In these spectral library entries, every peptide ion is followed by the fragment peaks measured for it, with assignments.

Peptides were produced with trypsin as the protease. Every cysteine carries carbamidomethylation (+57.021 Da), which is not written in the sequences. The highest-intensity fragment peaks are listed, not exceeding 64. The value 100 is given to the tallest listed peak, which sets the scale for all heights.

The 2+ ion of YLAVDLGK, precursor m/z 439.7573
<pre>
136.083  100%
86.106  48%
249.164  46% "a(2)"
204.139  38% "y(2)"
602.363  28% "y(6)"
197.138  24%
286.141  24%
317.220  22% "y(3)"
130.096  18%
84.090  18%
286.152  16%
432.248  16% "y(4)"
377.156  14%
84.054  13%
110.080  13%
147.121  13%
267.120  13%
286.166  13%
531.313  12% "y(5)"
260.206  12%
277.166  12%
186.133  12%
185.177  11%
537.281  11%
201.127  10%
432.270  10%
715.412  9%
636.332  9%
129.114  8%
185.136  8%
215.145  8%
602.332  8%
136.100  7%
229.139  7%
91.064  7%
102.065  7%
228.148  7%
242.096  7%
407.255  6%
200.148  6%
171.122  6%
187.113  6%
211.114  6%
284.180  6%
564.292  6%
399.231  6%
297.124  6%
328.191  6%
357.177  6%
584.300  5%
397.192  5%
456.239  5%
385.216  5%
396.240  5%
650.378  5%
765.387  5%
318.115  5%
414.252  5%
454.202  5%
553.274  5%
715.458  4%
675.361  4% "b(6)"
498.291  4%
570.303  4%
</pre>
P(correct): 99%

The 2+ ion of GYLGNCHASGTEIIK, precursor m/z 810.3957
<pre>
86.106  100%
193.105  92%
147.122  57%
260.206  57%
136.085  50%
221.096  48%
84.090  45%
1027.416  40%
110.079  38%
544.273  38%
540.189  35%
1286.615  32% "y(12)"
129.111  30%
818.455  30% "y(8)"
802.346  29% "b(7)"
1247.469  28%
441.180  28%
130.095  28%
845.357  26%
914.322  25%
285.152  23%
785.286  23%
896.310  23%
1219.488  23%
660.401  23% "y(6)"
460.249  22%
960.385  21% "b(9)"
1100.485  21%
1140.474  21%
1247.508  21% "b(12)"
1247.544  21%
470.233  21%
873.370  21% "b(8)"
1229.445  21%
209.109  20%
289.162  20%
363.197  20%
1009.426  19%
193.117  19%
334.185  18%
373.282  18% "y(3)"
767.274  18%
1229.512  18% "b(12)-H2O"
583.249  18%
512.189  18%
657.353  18%
249.167  17%
469.172  17%
747.398  17%
856.346  16% "b(8)-NH3"
955.509  16% "y(9)"
1100.439  16% "b(11)-H2O"
347.140  16%
204.139  16%
313.142  16%
369.146  16%
625.281  16%
627.214  16%
653.281  16%
914.379  16%
1360.619  16% "b(13)"
747.436  16% "y(7)"
346.166  15%
428.206  15%
</pre>
P(correct): 99%